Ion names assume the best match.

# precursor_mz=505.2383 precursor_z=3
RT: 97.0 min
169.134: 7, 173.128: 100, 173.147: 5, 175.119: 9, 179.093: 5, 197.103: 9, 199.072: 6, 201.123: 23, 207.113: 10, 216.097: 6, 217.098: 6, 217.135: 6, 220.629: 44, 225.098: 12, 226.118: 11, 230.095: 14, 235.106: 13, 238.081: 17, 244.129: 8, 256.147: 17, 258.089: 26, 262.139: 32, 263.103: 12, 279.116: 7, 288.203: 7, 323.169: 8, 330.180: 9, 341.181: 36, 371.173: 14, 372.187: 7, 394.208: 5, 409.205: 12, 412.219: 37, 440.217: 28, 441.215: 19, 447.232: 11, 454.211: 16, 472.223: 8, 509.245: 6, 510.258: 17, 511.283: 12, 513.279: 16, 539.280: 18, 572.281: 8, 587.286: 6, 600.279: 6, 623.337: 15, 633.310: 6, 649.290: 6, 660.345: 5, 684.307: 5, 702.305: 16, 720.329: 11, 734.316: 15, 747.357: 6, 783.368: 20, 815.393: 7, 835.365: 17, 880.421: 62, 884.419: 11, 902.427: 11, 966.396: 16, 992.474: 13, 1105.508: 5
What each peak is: y3 +HYK = 447.23 | y5 +AD = 633.31 | y6 +S = 720.33 | y7 +D = 835.37 | y8 +M = 966.40 | b2 +SL = 201.12 | b12^2+ = 684.31 | b3-H2O = 330.18 | a2 = 173.13
Interpretation: SLFSLMDSADHYK, highly likely
Modified residues: none
Elemental formula: C67H100N16O22S
Precursor mass error: +0.8 ppm
Intensity explained: 21%
Bonds covered: 7 of 12
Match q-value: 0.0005
Organism: Cupriavidus metallidurans
Neutral mass: 1512.693 Da
Peptide ends: one end was not made by the enzyme

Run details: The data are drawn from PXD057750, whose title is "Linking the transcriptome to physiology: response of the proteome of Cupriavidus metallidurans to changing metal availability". This one is from Cupriavidus metallidurans CH34. Proteolysis was carried out with trypsin. Fragmentation: HCD; instrument: Orbitrap Exploris 480.